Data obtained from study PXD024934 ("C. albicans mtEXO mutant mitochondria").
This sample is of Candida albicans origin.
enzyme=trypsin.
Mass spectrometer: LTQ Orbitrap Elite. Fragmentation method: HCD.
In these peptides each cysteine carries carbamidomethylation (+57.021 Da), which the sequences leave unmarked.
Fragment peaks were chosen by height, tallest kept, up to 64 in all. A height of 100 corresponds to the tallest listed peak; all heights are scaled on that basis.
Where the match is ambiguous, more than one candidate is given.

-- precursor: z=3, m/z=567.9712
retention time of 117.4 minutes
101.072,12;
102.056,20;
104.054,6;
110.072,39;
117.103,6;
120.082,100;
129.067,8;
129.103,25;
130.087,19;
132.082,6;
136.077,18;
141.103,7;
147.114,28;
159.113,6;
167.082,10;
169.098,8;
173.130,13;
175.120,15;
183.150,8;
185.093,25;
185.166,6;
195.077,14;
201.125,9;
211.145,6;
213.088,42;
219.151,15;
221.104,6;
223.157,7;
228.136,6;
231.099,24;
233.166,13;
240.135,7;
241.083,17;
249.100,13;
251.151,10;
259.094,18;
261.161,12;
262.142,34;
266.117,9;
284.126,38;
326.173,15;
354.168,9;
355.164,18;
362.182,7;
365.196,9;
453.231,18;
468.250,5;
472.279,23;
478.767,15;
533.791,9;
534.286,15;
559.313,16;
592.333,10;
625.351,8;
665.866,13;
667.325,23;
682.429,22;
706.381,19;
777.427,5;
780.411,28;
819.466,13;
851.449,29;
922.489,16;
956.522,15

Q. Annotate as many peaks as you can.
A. y1 at 147.114 | y2 at 262.142 | y4 at 472.279 | y5 at 559.313 | y6 at 706.381 | y7 at 819.466 | y8 at 956.522 | y8²⁺ at 478.767 | y10²⁺ at 592.333 | y11²⁺ at 665.866 | b2 at 259.094 | y1-H2O at 129.103 | y1-NH3 at 130.087 | y9-H2O²⁺ at 533.791 | y9-NH3²⁺ at 534.286 | b2-H2O at 241.083 | b3-H2O at 354.168 | a1 at 102.056 | a2 at 231.099 | precursor²⁺ at 851.449 | int SP-H2O at 167.082 | int PI-CO at 183.150 | int SP at 185.093 | int PI at 211.145 | int HL-CO at 223.157 | int VQ at 228.136 | int IF-CO at 233.166 | int HL at 251.151 | int IF at 261.161 | int PID at 326.173 | int VQH at 365.196 | immonium Q at 101.072 | immonium H at 110.072 | immonium F at 120.082

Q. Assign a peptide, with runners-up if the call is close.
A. EEIFVQHLFSPIDK - 99%

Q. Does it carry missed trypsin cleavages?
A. The peptide contains none.

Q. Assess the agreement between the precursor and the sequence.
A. Expected m/z 567.9664; deviation +8.5 ppm.

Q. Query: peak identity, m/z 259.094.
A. It is b2 at m/z 259.094: the first 2 residues (EE), charge 1+.

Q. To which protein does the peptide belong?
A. Mtf2-like C-terminal domain-containing protein (CAALFM_C108630WA, A0A1D8PEF5), residues 254 to 267.